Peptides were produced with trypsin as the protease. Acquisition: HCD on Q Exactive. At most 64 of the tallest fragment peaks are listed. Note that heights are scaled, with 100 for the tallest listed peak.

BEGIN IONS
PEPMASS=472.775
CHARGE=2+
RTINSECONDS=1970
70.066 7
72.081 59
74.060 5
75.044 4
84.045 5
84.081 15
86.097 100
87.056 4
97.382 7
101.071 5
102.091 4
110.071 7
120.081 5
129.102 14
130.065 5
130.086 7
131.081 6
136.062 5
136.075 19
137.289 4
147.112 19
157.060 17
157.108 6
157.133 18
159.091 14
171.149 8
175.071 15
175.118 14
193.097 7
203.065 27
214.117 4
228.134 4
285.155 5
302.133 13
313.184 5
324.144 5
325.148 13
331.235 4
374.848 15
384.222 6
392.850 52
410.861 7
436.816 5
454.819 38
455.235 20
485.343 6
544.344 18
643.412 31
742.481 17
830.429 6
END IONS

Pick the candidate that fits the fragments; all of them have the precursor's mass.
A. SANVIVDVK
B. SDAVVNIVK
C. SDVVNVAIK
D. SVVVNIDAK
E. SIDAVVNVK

SDVVNVAIK, candidate C. Matched b and y ions stand at 1 for A, 3 for B, 7 for C, 1 for D and 1 for E.

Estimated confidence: 99%
Ion assignments: 72.08 imm(V), 84.08 imm(K-NH3), 86.10 imm(L/I), 87.06 imm(N), 129.10 y1-H2O, 130.09 y1-NH3, 147.11 y1, 175.07 a2, 203.07 b2, 214.12 VN internal, 285.16 NVA internal, 302.13 b3, 313.18 VVN internal, 331.24 y3, 384.22 VNVA internal, 544.34 y5, 643.41 y6, 742.48 y7